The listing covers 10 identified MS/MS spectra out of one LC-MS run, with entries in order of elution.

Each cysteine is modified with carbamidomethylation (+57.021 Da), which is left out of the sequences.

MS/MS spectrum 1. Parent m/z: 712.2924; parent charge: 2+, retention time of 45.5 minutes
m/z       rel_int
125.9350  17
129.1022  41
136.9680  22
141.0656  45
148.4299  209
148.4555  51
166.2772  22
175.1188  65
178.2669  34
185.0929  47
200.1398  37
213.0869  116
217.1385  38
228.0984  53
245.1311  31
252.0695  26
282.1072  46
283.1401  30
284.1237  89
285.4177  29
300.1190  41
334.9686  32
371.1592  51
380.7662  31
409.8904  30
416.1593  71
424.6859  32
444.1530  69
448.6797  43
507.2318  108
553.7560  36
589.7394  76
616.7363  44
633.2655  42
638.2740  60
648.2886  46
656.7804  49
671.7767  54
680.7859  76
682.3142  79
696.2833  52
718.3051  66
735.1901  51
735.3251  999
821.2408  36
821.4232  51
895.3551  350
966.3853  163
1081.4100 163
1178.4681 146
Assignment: GTSPDACPMGGSMR
Reliability: high, 99%
Assigned peaks: 141.0656 (b2-18), 175.1188 (y1), 185.0929 (int. SP), 213.0869 (int. PD), 228.0984 (b3-18), 282.1072 (int. SPD-18), 284.1237 (int. PDA), 300.1190 (int. SPD), 444.1530 (int. PDAC), 507.2318 (y5), 589.7394 (y11(2+)), 638.2740 (y6), 718.3051 (y7-17), 735.3251 (y7), 895.3551 (y8), 966.3853 (y9), 1081.4100 (y10), 1178.4681 (y11)

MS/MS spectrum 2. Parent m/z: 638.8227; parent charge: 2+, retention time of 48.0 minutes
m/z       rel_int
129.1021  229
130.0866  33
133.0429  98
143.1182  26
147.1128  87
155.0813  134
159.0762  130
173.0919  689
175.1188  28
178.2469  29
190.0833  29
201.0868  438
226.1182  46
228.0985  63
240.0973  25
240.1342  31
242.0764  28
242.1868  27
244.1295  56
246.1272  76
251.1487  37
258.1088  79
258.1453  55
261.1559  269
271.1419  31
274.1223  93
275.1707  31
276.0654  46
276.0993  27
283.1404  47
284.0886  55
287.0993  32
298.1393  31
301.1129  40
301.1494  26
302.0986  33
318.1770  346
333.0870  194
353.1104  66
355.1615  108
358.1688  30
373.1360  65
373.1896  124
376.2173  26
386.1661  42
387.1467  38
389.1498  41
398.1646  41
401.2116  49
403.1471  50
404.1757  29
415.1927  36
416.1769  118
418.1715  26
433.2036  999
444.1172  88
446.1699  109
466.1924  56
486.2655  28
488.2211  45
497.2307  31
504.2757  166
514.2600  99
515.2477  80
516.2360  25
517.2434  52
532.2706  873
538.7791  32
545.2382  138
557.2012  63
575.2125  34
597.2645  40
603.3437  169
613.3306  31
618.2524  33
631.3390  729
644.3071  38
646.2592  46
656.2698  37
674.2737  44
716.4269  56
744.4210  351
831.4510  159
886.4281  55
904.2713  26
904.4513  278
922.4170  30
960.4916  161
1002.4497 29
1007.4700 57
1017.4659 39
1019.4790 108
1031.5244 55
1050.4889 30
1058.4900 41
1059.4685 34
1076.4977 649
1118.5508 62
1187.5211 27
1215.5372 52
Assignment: SASAEDIVAGTQK
Reliability: fairly high, 90%
Assigned peaks: 129.1021 (y1-18), 130.0866 (y1-17), 147.1128 (y1), 159.0762 (b2), 228.0985 (b3-18), 258.1453 (y2-17), 275.1707 (y2), 376.2173 (y3), 486.2655 (y5-18), 504.2757 (y5), 603.3437 (y6), 716.4269 (y7), 831.4510 (y8), 960.4916 (y9), 1031.5244 (y10), 1118.5508 (y11)

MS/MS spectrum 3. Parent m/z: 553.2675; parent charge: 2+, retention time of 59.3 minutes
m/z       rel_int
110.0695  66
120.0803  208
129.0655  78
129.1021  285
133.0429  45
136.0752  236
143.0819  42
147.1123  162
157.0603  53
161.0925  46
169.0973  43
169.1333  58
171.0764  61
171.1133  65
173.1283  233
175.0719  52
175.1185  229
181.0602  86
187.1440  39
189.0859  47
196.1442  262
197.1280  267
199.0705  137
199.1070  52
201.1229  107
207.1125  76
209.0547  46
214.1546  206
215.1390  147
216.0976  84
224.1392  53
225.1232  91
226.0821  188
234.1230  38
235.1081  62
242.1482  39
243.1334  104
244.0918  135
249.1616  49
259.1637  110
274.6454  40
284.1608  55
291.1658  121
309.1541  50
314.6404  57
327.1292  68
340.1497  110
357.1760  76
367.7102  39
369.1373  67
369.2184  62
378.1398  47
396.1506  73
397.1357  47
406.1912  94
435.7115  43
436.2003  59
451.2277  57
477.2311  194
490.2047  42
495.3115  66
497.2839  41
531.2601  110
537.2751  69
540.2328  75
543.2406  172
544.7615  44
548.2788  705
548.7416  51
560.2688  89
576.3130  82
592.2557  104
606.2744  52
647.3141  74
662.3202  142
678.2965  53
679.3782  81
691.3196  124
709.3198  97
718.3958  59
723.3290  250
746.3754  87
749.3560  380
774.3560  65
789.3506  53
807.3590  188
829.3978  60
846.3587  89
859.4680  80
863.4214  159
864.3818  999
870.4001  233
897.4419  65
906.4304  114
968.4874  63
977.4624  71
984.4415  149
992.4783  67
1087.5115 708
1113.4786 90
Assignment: QIDSNPFER
Reliability: high, 99%
Assigned peaks: 120.0803 (Imm-F), 175.1185 (y1), 214.1546 (a2), 224.1392 (b2-18), 225.1232 (b2-17), 242.1482 (b2), 274.6454 (y4(2+)), 340.1497 (b3-17), 357.1760 (b3), 451.2277 (y3), 531.2601 (y4-17), 540.2328 (b5-18), 548.2788 (y4), 662.3202 (y5), 749.3560 (y6), 846.3587 (y7-18), 864.3818 (y7), 977.4624 (y8)

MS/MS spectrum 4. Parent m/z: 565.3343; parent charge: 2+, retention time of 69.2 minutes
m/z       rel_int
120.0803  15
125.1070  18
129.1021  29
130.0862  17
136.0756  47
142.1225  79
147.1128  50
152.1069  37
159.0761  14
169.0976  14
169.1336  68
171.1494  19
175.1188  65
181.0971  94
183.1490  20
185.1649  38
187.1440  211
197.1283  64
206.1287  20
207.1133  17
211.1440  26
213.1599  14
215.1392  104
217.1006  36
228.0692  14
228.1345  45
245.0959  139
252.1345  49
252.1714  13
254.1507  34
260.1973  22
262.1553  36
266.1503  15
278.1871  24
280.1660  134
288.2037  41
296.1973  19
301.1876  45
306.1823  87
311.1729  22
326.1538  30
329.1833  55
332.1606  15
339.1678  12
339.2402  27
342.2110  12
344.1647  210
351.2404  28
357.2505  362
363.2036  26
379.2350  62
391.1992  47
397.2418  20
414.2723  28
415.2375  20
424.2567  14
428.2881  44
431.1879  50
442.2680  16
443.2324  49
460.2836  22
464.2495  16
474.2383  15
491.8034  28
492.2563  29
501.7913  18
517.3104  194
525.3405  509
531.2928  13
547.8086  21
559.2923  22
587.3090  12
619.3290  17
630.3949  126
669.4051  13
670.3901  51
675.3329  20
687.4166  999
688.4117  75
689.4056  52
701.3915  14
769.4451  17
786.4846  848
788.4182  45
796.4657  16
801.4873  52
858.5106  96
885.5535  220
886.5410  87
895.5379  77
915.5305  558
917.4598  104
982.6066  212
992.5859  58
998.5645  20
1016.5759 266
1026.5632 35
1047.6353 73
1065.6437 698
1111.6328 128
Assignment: LTGGLYPAPLK
Reliability: high, 99%
Assigned peaks: 129.1021 (y1-18), 130.0862 (y1-17), 136.0756 (Imm-Y), 147.1128 (y1), 187.1440 (a2), 197.1283 (b2-18), 215.1392 (b2), 228.1345 (int. GGL), 254.1507 (b3-18), 260.1973 (y2), 266.1503 (int. PAP), 301.1876 (a4), 311.1729 (b4-18), 329.1833 (b4), 332.1606 (int. YPA), 339.2402 (y3-18), 357.2505 (y3), 379.2350 (int. PAPL), 391.1992 (int. GGLY), 414.2723 (a5), 424.2567 (b5-18), 428.2881 (y4), 442.2680 (b5), 525.3405 (y5), 801.4873 (y7), 858.5106 (y8), 915.5305 (y9), 998.5645 (y10-18), 1016.5759 (y10)

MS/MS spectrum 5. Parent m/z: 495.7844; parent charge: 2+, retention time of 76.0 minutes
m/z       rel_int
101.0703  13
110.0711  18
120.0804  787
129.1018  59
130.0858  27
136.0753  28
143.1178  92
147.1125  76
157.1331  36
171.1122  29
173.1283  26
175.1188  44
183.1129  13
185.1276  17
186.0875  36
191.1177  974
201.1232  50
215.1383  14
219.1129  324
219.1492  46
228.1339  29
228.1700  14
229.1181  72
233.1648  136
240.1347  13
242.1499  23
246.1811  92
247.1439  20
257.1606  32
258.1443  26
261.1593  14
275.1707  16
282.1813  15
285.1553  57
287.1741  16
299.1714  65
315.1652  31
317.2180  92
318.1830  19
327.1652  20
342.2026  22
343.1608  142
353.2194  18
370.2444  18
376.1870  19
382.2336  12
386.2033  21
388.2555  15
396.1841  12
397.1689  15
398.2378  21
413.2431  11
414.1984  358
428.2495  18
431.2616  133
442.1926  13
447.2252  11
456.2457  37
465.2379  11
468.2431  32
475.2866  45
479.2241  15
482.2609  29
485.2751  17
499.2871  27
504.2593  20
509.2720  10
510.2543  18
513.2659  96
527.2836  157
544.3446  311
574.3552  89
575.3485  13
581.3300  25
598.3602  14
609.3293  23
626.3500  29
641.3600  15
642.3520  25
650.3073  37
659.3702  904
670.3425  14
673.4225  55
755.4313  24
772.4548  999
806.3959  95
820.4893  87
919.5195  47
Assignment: AFIDLNAVK
Reliability: high, 99%
Assigned peaks: 120.0804 (Imm-F), 129.1018 (y1-18), 130.0858 (y1-17), 143.1178 (int. AV-28), 147.1125 (y1), 171.1122 (int. AV), 186.0875 (int. NA), 191.1177 (a2), 201.1232 (int. ID-28), 219.1129 (b2), 228.1339 (int. LN), 228.1700 (y2-18), 229.1181 (int. ID), 233.1648 (int. FI-28), 246.1811 (y2), 261.1593 (int. FI), 285.1553 (int. NAV), 299.1714 (int. LNA), 317.2180 (y3), 342.2026 (int. IDL), 343.1608 (int. DLN), 376.1870 (int. FID), 398.2378 (int. LNAV), 414.1984 (int. DLNA), 431.2616 (y4), 447.2252 (b4), 456.2457 (int. IDLN), 544.3446 (y5), 641.3600 (y6-18), 659.3702 (y6), 755.4313 (y7-17), 772.4548 (y7), 919.5195 (y8)

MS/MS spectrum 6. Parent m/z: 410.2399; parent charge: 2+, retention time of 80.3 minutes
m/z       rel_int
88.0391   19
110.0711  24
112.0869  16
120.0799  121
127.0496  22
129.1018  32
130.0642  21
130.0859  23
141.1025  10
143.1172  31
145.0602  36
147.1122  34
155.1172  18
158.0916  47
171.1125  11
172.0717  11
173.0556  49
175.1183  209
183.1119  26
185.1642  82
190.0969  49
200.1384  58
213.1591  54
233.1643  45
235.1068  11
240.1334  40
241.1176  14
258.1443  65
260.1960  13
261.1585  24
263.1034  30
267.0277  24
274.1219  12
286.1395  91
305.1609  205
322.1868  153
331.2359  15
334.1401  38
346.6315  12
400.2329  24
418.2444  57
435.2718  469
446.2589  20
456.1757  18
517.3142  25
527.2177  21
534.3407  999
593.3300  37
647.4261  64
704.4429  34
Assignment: DGIVLFR
Reliability: high, 99%
Assigned peaks: 88.0391 (a1), 112.0869 (Imm-R-17), 120.0799 (Imm-F), 143.1172 (int. GI-28), 145.0602 (a2), 158.0916 (y1-17), 171.1125 (int. GI), 173.0556 (b2), 175.1183 (y1), 185.1642 (int. IV-28), 213.1591 (int. IV), 233.1643 (int. LF-28), 258.1443 (a3), 261.1585 (int. LF), 286.1395 (b3), 305.1609 (y2-17), 322.1868 (y2), 418.2444 (y3-17), 435.2718 (y3), 517.3142 (y4-17), 534.3407 (y4), 647.4261 (y5), 704.4429 (y6)

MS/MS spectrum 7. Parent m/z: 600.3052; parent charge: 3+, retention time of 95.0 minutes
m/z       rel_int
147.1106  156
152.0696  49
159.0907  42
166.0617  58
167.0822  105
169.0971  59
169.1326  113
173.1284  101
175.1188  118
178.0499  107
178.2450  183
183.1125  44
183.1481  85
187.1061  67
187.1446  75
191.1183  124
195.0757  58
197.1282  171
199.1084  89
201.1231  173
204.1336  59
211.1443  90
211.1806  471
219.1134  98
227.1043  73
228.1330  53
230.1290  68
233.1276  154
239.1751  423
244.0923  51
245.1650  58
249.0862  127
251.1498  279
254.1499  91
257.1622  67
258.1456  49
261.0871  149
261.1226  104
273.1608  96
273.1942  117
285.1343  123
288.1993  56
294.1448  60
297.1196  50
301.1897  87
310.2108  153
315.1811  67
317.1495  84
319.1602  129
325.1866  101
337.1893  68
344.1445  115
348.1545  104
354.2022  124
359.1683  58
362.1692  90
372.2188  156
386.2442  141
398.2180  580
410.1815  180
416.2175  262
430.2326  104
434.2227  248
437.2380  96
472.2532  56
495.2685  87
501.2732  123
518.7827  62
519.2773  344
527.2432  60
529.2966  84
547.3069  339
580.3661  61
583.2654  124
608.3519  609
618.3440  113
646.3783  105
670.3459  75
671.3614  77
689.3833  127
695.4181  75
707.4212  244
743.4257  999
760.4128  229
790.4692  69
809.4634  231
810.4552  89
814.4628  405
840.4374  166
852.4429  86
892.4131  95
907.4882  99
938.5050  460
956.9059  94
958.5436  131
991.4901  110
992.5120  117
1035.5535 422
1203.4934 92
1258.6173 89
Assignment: WAPYSSTVFAAVTVDGK
Reliability: fairly high, 90%
Assigned peaks: 147.1106 (y1), 159.0907 (Imm-W), 187.1061 (y2-17), 204.1336 (y2), 230.1290 (a2), 319.1602 (y3), 495.2685 (y10-17(2+)), 501.2732 (y5-18), 519.2773 (y5), 618.3440 (y6), 671.3614 (y7-18), 689.3833 (y7), 760.4128 (y8), 892.4131 (b8), 907.4882 (y9)
Probable co-eluting peptide: YPENFFLLR [z=2] - 175.1188 (y1), 261.1226 (b2), 695.4181 (y5), 809.4634 (y6), 938.5050 (y7), 1035.5535 (y8)

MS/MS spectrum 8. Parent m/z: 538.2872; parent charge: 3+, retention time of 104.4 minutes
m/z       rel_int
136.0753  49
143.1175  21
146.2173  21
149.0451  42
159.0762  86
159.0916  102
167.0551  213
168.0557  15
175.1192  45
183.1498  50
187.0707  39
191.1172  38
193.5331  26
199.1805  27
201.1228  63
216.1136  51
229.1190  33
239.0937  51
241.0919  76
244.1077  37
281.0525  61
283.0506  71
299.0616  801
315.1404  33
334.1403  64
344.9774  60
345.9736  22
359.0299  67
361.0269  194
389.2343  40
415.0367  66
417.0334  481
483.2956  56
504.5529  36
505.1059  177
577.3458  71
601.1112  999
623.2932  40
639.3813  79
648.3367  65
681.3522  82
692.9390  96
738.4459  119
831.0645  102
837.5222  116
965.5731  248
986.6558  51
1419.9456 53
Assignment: DAFAGWGAVVHIIEK
Reliability: high, 99%
Assigned peaks: 159.0762 (a2), 159.0916 (Imm-W), 187.0707 (b2), 334.1403 (b3), 389.2343 (y3), 483.2956 (y9(2+)), 639.3813 (y5), 738.4459 (y6), 837.5222 (y7), 965.5731 (y9)

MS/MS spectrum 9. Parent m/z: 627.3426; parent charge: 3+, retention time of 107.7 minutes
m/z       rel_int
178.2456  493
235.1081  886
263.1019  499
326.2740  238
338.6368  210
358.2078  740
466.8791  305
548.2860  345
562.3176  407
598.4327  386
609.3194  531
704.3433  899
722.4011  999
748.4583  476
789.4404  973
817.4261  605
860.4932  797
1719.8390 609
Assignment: QHVLMILEVLAM[Oxidation]QPGGK
Reliability: fairly high, 90%
Assigned peaks: 358.2078 (y4), 609.3194 (b5), 704.3433 (y7), 722.4011 (b6), 817.4261 (y8)

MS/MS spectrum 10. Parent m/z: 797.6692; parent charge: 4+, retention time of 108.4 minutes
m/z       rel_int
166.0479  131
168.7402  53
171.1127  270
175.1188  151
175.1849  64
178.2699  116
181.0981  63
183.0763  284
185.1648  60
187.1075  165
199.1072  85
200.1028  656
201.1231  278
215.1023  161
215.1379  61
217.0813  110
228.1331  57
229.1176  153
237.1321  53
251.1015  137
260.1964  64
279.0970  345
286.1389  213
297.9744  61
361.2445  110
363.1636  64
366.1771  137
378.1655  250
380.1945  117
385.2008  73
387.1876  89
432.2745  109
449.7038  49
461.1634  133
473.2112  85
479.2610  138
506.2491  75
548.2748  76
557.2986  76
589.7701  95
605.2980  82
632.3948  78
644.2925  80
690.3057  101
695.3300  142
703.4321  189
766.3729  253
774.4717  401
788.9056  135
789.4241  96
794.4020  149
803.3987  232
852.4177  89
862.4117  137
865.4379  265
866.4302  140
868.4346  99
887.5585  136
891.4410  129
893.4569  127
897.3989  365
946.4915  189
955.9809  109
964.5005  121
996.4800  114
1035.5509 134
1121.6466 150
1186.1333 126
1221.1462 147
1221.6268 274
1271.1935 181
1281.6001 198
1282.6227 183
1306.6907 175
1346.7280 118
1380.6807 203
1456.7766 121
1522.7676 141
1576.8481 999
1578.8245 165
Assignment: AQYDVAVASEVIEHVPDKDSFLAATVATLK
Reliability: fairly high, 90%
Assigned peaks: 183.0763 (b2-17), 200.1028 (b2), 260.1964 (y2), 286.1389 (int. DVA), 361.2445 (y3), 363.1636 (b3), 366.1771 (int. EHV), 378.1655 (int. YDV), 380.1945 (int. IEH), 387.1876 (int. VASE), 432.2745 (y4), 461.1634 (b4-17), 479.2610 (int. VIEH), 632.3948 (y6), 690.3057 (int. PDKDSF), 703.4321 (y7), 774.4717 (y8), 887.5585 (y9), 1121.6466 (y11), 1221.1462 (y23(2+)), 1346.7280 (y26-18(2+)), 1576.8481 (y15)

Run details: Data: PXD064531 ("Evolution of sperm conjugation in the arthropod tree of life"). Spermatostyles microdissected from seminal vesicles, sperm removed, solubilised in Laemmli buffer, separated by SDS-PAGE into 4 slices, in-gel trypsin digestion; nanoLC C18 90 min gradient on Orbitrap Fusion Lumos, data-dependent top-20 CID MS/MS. Recorded for this sample: organism: Cuerna striata; material: spermatostyles (pooled from several males); extract: SDS-PAGE gel slice, in-gel tryptic digest; fraction: gel slice 3. Proteins were digested with trypsin. Acquired on Orbitrap Fusion Lumos.